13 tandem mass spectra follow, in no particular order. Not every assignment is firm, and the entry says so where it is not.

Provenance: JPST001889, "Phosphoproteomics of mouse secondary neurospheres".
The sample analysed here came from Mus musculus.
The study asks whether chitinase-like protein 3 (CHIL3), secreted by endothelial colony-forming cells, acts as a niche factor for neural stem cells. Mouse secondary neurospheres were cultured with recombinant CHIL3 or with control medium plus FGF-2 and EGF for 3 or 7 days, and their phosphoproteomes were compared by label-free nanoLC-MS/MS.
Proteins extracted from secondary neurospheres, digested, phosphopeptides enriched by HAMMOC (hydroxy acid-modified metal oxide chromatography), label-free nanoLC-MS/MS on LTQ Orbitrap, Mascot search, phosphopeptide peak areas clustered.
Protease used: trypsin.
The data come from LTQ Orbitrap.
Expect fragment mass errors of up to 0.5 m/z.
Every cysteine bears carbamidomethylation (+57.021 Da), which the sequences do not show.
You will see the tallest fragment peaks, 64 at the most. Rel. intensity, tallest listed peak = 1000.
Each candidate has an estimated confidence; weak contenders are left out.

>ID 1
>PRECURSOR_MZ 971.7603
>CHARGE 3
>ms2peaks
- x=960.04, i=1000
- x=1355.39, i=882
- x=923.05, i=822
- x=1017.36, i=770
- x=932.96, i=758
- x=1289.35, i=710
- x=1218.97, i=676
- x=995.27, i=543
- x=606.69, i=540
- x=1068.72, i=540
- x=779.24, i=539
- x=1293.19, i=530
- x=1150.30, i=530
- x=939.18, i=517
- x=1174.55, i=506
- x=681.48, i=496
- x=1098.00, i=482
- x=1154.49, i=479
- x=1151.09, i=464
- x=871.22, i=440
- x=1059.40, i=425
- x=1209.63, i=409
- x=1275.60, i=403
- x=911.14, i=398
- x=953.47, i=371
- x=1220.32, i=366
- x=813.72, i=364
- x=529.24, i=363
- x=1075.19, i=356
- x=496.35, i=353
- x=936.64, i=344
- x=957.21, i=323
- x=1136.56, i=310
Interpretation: EQAS(ph)PGETDPQS(ph)PAAIVQDLLELCGK
Conf.: strong
Assigned peaks:
779.24	b7
813.72	b15^2
939.18	p-H3PO4^3
960.04	y17^2
995.27	b9
1017.36	y18^2
1098.00	b20^2
1154.49	b21^2
1174.55	y10
1209.63	y22^2
1218.97	b22^2
1220.32	b11
1275.60	b23^2
1289.35	b12-H3PO4
1293.19	y23^2
1355.39	b24^2

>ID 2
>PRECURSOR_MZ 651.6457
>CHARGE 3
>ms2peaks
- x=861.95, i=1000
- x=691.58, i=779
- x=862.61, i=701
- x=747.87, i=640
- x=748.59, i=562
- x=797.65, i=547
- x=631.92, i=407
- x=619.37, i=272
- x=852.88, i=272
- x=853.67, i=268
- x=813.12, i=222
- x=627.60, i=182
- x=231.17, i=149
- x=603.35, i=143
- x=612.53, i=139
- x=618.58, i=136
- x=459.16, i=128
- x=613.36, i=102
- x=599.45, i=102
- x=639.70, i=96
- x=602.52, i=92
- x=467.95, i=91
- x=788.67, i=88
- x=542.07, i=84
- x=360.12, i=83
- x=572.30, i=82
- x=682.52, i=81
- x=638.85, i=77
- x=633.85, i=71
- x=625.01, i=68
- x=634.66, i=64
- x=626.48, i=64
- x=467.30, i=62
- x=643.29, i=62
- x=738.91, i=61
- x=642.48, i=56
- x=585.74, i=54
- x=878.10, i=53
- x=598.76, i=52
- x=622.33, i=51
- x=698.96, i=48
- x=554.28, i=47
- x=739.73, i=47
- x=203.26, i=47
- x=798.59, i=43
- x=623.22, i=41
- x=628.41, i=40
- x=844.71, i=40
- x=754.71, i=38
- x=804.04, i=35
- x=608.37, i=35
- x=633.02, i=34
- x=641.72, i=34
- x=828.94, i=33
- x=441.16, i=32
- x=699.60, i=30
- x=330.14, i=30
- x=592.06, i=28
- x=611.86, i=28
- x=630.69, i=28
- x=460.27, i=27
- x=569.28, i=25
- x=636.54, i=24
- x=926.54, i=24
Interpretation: TEEVLSPDGSPSKS(ph)PSKK
Conf.: weak
Also possible: TEEVLSPDGSPSKSPS(ph)KK (weak)
The doubt is over which residue is modified.
Assigned peaks for the first candidate:
231.17	b2
360.12	b3
459.16	b4 or y4
542.07	y10^2
554.28	b5-H2O
572.30	b5
598.76	y12-H3PO4^2
599.45	y11^2
619.37	p-H3PO4^3
642.48	y13-H3PO4^2
682.52	y13-H2O^2
691.58	y13^2
747.87	y14^2 or b14^2
797.65	y15^2
813.12	y16-H3PO4^2
852.88	y16-H2O^2
861.95	y16^2
926.54	y17^2

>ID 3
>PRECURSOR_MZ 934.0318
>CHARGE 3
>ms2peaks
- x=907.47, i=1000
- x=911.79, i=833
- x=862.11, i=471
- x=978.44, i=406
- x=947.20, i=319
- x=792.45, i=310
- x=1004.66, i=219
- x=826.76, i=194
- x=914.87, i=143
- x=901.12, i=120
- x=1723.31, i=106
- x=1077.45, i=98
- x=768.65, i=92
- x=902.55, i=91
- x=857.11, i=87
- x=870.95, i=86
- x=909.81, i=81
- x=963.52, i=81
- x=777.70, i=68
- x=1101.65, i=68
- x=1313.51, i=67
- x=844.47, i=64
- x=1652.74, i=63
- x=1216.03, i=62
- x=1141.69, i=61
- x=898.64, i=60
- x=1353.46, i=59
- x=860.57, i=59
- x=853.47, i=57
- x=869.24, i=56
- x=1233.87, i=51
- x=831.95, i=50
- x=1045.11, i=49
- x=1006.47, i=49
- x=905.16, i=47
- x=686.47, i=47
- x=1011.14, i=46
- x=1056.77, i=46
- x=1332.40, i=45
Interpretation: DFSS(ph)QDSFDDELDAAVADPDEFER
Conf.: very weak
Also possible: DFS(ph)SQDSFDDELDAAVADPDEFER (very weak); DFSSQDS(ph)FDDELDAAVADPDEFER (very weak)
The doubt is over which residue is modified.
Assigned peaks for the first candidate:
777.70	b14-H3PO4^2
792.45	y6
826.76	b14^2
853.47	b15-H2O^2
862.11	b15^2
898.64	b17-H3PO4^2
907.47	y7
911.79	b16^2
947.20	b17^2
978.44	y8
1004.66	b19-H3PO4^2
1077.45	y9
1313.51	b23^2
1353.46	b11
1652.74	b14

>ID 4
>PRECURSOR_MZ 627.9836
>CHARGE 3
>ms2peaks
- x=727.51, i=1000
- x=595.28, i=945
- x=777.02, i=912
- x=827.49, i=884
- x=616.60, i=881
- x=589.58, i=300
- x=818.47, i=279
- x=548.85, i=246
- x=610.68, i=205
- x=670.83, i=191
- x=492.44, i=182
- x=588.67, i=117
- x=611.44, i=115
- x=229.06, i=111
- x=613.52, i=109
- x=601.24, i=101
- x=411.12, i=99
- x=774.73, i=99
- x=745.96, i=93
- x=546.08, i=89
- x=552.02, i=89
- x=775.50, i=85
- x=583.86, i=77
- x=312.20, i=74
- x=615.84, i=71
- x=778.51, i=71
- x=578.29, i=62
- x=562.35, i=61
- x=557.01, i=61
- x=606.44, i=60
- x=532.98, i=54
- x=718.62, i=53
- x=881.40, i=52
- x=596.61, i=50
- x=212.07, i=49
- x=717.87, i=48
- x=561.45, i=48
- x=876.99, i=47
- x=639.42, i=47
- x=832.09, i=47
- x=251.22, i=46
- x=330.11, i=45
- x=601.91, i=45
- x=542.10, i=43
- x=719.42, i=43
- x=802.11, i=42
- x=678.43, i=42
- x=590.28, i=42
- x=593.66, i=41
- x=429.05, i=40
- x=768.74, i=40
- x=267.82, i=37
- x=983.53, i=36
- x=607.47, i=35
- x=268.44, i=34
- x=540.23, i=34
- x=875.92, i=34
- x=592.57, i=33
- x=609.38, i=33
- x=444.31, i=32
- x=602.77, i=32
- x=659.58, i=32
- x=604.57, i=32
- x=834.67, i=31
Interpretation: NNTVIDELPFKS(ph)PVTK
Conf.: strong
Assigned peaks:
212.07	b2-NH3
229.06	b2
312.20	b3-H2O
330.11	b3
411.12	b4-H2O
444.31	y4
492.44	y8^2
548.85	y9^2
552.02	y14^3
595.28	p-H3PO4^3
613.52	y10^2
670.83	y11^2 or b12-H3PO4^2
678.43	y12-H3PO4^2
727.51	y12^2
777.02	y13^2
778.51	y14-H3PO4^2
827.49	y14^2
983.53	y8

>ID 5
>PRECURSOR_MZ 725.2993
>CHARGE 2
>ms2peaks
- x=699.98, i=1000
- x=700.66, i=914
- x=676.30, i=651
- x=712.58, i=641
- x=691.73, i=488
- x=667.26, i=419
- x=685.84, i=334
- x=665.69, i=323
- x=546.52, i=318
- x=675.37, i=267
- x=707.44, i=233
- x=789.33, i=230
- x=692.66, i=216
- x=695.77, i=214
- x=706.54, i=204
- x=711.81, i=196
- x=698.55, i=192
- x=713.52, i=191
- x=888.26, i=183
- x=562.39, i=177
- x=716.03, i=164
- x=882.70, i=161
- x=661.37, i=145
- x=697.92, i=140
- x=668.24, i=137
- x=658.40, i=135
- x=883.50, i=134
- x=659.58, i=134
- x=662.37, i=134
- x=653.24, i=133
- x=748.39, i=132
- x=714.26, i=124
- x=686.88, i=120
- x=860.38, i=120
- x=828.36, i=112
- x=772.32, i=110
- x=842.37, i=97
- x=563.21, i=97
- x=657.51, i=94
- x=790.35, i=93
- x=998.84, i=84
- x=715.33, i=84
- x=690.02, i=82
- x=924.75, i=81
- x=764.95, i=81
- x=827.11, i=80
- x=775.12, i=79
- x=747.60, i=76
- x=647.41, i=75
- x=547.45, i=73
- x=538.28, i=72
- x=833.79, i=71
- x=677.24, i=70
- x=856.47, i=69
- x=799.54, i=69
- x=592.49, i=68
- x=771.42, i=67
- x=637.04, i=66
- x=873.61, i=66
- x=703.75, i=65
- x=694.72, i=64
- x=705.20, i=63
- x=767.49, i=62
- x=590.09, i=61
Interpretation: SS(ph)TSFANIQENAT
Conf.: very weak
Also possible: SSTS(ph)FANIQENAT (very weak); SST(ph)SFANIQENAT (very weak); S(ph)STSFANIQENAT (very weak)
The doubt is over which residue is modified.
Assigned peaks for the first candidate:
562.39	y5
590.09	b5
661.37	b6
675.37	y6
676.30	p-H3PO4^2
771.42	y7-H2O
775.12	b7
789.33	y7
860.38	y8
888.26	b8

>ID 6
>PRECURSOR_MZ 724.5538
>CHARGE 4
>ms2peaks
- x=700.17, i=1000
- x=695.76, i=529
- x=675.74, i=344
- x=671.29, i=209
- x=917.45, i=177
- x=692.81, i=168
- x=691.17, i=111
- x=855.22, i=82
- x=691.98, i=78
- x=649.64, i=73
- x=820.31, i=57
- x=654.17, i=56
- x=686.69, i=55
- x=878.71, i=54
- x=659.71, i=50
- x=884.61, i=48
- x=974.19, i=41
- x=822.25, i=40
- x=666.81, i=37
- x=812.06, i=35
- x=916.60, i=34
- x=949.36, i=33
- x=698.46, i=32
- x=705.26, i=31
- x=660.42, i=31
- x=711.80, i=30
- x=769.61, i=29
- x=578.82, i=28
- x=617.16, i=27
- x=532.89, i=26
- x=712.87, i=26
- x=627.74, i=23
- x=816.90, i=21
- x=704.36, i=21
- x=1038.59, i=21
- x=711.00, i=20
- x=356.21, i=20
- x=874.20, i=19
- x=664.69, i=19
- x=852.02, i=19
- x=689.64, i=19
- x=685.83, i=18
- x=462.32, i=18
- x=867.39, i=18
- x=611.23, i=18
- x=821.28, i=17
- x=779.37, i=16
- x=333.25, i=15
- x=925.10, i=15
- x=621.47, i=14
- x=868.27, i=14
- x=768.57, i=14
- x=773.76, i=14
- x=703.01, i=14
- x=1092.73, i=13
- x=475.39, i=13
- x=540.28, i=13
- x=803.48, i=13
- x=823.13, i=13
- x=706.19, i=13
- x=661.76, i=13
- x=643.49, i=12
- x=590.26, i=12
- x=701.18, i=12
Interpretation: RKNLAKPGVTSTS(ph)DS(ph)EDEDDQEGEK
Conf.: very weak
Also possible: RKNLAKPGVTS(ph)TSDS(ph)EDEDDQEGEK (very weak); RKNLAKPGVTS(ph)TS(ph)DSEDEDDQEGEK (very weak); RKNLAKPGVTST(ph)SDS(ph)EDEDDQEGEK (very weak)
The doubt is over which residue is modified.
Assigned peaks for the first candidate:
356.21	b6^2
692.81	b18^3
700.17	p-H3PO4^4
705.26	y6
706.19	y6 M+1
711.00	b13^2
820.31	y7
821.28	y7 M+1
855.22	b22^3
916.60	b16^2
917.45	y16-H3PO4^2 or b24^3
949.36	y8
974.19	b17^2
1038.59	b18^2

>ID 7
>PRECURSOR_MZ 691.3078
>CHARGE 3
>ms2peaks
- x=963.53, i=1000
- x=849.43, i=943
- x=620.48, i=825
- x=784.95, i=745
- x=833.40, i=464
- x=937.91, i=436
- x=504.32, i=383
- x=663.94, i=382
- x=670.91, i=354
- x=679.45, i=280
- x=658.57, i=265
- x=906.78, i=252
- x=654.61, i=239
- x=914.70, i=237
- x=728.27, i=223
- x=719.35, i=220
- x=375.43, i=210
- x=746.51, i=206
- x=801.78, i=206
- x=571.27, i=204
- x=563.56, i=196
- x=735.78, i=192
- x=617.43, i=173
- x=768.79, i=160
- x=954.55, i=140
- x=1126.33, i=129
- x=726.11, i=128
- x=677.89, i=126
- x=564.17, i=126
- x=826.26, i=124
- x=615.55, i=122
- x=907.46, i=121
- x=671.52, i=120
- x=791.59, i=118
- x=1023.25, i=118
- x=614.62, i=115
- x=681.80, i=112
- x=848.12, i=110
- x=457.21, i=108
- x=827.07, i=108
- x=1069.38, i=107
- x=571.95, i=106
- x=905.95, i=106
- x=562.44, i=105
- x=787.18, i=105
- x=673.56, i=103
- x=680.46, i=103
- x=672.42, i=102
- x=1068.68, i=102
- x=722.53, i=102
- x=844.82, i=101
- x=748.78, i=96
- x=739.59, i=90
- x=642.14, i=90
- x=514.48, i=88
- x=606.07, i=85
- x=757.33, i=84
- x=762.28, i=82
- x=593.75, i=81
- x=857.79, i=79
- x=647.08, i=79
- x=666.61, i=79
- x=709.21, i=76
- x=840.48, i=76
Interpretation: RNDS(ph)SELEDLSELEDLK
Conf.: weak
Also possible: RNDSS(ph)ELEDLSELEDLK (weak)
The doubt is over which residue is modified.
Assigned peaks for the first candidate:
375.43	y3
504.32	y4
571.27	b10-H3PO4^2
617.43	y5
620.48	b10^2
663.94	b11^2
679.45	b12-H3PO4^2
746.51	y6
784.95	b13^2
833.40	y7
840.48	b14-H2O^2
849.43	b14^2
857.79	b15-H3PO4^2
914.70	b16-H3PO4^2
963.53	b16^2
1126.33	b9

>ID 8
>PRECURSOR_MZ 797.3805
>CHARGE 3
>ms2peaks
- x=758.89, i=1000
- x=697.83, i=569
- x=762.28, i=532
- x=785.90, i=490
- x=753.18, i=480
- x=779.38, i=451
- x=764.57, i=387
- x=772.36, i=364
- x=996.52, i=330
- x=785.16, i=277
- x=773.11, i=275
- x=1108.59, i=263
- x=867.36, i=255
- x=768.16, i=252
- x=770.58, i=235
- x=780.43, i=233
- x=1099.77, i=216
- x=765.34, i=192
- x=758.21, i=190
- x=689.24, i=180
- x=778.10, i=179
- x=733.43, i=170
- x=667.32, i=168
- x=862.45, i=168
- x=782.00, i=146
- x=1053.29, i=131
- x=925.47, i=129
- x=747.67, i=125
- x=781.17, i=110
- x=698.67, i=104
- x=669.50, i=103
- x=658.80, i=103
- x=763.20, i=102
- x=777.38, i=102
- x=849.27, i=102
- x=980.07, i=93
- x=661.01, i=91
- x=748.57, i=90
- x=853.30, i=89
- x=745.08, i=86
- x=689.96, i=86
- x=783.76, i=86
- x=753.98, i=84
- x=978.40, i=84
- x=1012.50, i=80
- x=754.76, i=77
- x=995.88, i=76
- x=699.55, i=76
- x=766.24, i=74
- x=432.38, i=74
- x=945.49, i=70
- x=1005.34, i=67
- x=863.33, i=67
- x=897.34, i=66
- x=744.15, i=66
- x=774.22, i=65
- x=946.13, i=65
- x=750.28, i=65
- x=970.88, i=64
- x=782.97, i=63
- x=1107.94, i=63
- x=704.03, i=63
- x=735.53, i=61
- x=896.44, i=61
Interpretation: VPEIEVTVEGPNNSS(ph)PQTSAVR
Conf.: strong
Assigned peaks:
432.38	y4
667.32	b6
669.50	y12^2
689.96	b13^2
697.83	y13^2
733.43	b14^2
750.28	b7-H2O
758.21	y7
762.28	y14^2
764.57	p-H3PO4^3
768.16	b7 or b15-H3PO4^2
862.45	y16^2
867.36	b8
925.47	y8
970.88	b18-H2O^2
978.40	b9-H2O
980.07	b18^2
996.52	b9
1012.50	y9
1053.29	b10
1108.59	b21^2

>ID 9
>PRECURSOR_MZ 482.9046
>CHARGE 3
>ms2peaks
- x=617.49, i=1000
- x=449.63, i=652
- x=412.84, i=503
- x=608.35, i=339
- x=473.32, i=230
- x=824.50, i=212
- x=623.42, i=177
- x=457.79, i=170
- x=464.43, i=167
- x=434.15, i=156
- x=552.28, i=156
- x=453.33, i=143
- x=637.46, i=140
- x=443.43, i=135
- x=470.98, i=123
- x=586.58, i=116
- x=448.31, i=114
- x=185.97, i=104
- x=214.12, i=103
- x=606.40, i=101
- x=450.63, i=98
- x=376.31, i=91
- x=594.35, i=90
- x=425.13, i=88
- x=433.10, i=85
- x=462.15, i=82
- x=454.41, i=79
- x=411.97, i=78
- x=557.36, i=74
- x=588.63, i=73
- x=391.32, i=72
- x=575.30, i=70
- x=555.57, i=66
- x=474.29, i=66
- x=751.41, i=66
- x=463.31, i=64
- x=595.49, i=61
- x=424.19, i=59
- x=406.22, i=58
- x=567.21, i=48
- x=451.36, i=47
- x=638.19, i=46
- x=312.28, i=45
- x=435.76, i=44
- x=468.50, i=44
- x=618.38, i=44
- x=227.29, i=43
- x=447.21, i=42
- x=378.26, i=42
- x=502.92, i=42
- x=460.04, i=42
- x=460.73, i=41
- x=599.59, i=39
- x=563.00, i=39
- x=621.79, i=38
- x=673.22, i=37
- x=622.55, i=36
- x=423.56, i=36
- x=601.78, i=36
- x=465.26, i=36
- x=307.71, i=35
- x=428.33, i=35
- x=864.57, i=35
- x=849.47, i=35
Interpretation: NVPGLAAPSS(ph)PTQK
Conf.: moderate
Also possible: NVPGLAAPS(ph)SPTQK (very weak)
The doubt is over which residue is modified.
Assigned peaks for the first candidate:
214.12	b2
376.31	y3
412.84	y7^2
448.31	y8^2
453.33	a5
473.32	y4
474.29	y4 M+1
552.28	b6
606.40	b7-NH3
608.35	y12-H2O^2
617.49	y12^2
623.42	b7
824.50	y7

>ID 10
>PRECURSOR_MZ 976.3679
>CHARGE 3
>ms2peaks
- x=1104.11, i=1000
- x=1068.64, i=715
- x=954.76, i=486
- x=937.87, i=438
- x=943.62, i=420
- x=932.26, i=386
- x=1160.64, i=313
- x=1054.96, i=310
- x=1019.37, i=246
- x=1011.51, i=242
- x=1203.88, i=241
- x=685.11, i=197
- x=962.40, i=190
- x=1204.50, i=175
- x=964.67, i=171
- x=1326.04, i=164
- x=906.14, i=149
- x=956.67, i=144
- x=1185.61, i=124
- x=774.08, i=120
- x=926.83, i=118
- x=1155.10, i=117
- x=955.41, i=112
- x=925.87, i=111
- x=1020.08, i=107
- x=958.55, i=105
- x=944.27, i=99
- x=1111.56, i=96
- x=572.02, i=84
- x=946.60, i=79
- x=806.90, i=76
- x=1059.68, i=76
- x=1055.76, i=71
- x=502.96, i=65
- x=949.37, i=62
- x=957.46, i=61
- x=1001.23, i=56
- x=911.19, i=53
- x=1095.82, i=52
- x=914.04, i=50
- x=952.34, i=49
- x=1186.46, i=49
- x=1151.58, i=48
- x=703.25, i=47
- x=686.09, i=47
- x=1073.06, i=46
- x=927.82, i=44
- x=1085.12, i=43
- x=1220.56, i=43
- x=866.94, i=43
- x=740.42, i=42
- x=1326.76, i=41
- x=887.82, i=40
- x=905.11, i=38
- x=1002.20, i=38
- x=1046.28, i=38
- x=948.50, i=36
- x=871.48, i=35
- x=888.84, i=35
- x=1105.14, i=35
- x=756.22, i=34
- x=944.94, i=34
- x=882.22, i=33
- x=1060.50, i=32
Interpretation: EM(ox)DESLANLS(ph)EDEYYS(ph)EEERNAK
Conf.: moderate
Also possible: EM(ox)DESLANLS(ph)EDEY(ph)YSEEERNAK (very weak); EM(ox)DESLANLS(ph)EDEYY(ph)SEEERNAK (very weak)
The doubt is over which residue is modified.
Assigned peaks for the first candidate:
685.11	y10^2
703.25	b6-H2O
806.90	y12^2
871.48	y13^2
906.14	y14-H3PO4^2 or b8
954.76	y14^2
962.40	y15-H3PO4^2
1011.51	y15^2
1019.37	b9
1054.96	y17-H3PO4^2
1068.64	y16^2
1104.11	y17^2
1111.56	y18-H3PO4^2
1155.10	y19-H3PO4^2
1160.64	y18^2
1203.88	y19^2
1220.56	b19^2
1326.04	y21^2

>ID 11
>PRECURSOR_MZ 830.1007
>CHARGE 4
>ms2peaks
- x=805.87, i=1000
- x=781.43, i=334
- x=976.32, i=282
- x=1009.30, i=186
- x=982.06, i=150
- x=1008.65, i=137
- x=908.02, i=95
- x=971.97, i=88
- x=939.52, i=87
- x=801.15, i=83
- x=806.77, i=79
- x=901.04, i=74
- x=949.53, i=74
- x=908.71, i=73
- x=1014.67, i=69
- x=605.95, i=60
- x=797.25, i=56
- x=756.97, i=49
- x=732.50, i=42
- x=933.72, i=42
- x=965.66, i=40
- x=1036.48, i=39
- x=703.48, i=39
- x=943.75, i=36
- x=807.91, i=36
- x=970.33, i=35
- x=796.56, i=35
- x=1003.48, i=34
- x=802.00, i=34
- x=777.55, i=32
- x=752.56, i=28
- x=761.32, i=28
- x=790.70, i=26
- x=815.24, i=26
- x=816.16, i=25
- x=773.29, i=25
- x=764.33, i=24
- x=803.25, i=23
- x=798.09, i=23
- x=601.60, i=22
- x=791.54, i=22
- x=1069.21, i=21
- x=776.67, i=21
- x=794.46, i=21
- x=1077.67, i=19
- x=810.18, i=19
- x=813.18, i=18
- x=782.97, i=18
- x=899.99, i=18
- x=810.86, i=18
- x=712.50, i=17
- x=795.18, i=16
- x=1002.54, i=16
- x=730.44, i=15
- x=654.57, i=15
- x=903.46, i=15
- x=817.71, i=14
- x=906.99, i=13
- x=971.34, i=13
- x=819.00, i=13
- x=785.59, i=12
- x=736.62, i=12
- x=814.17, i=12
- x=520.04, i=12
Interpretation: LYQDTRGS(ph)YGS(ph)DPEEEEYRQQLAAHSK
Conf.: weak
Also possible: LYQDT(ph)RGSYGS(ph)DPEEEEYRQQLAAHSK (very weak); LYQDTRGS(ph)Y(ph)GSDPEEEEYRQQLAAHSK (very weak); LYQDTRGSY(ph)GS(ph)DPEEEEYRQQLAAHSK (very weak)
The doubt is over which residue is modified.
Assigned peaks for the first candidate:
703.48	b12-H3PO4^2
801.15	b13^2
805.87	p-H3PO4^4
908.02	y15^2
971.97	y24^3
982.06	y25-H3PO4^3
1008.65	y25-H2O^3

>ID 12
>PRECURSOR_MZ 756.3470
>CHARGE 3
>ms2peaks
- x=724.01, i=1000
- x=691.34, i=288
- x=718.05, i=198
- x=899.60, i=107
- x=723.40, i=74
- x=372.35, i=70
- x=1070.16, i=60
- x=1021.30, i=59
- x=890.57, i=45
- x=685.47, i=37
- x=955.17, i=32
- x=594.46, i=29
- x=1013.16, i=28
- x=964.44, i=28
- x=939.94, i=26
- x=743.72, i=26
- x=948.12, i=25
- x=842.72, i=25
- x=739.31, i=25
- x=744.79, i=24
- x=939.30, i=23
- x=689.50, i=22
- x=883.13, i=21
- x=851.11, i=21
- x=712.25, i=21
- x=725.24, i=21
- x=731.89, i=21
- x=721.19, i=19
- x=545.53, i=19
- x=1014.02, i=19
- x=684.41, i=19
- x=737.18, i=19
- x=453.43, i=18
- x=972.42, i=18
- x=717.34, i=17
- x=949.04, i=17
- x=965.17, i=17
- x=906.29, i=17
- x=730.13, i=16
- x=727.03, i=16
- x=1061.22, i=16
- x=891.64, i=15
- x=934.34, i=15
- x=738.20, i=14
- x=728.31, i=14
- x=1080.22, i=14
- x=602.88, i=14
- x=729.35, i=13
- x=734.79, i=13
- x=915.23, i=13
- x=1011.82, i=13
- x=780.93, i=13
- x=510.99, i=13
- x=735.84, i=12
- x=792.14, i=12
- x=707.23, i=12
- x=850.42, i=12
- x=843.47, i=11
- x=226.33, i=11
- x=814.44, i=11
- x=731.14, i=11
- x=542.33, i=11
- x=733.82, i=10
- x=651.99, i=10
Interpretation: KIVETINS(ph)DS(ph)DSEFGIPKK
Conf.: moderate
Also possible: KIVETINS(ph)DSDS(ph)EFGIPKK (very weak)
The doubt is over which residue is modified.
Assigned peaks for the first candidate:
372.35	y3
594.46	y10^2
689.50	y6
724.01	p-H3PO4^3
842.72	b15-H3PO4^2
899.60	y15^2 or b16-H3PO4^2
948.12	b17-H3PO4^2
1021.30	y18-H3PO4^2
1070.16	y18^2

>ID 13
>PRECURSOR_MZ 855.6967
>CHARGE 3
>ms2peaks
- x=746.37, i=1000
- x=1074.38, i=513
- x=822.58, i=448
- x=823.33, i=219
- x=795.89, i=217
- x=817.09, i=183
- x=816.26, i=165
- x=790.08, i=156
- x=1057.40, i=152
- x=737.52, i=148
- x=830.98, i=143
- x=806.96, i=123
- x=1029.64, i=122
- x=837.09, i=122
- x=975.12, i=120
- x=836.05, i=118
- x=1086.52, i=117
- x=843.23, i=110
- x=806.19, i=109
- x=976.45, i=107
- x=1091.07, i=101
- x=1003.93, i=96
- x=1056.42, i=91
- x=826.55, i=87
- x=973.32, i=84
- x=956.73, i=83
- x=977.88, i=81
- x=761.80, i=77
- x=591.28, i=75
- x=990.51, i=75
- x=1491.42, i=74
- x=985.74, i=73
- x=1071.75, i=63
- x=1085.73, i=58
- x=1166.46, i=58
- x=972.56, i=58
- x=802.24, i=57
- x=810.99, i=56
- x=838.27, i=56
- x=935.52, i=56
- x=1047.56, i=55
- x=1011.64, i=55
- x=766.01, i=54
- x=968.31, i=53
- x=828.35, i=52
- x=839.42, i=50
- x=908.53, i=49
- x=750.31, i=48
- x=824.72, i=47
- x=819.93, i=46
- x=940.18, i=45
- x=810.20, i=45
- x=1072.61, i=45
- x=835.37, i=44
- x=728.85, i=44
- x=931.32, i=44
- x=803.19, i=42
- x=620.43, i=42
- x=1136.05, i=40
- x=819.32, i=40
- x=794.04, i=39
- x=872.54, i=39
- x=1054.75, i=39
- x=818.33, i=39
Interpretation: QLDDT(ph)PPQVPDDDDGQELLCSK
Conf.: strong
Assigned peaks:
620.43	y5
737.52	y13-H2O^2
746.37	y13^2
750.31	b6
795.89	y14^2 or b15-H3PO4^2
816.26	b14^2
822.58	p-H3PO4^3
836.05	b15-H2O^2
908.53	y16^2
973.32	b17^2
976.45	b9-H3PO4
1047.56	y18^2
1056.42	b9-H2O or y19-H3PO4^2
1057.40	b9-NH3
1074.38	b9
1086.52	b19^2
1166.46	b20^2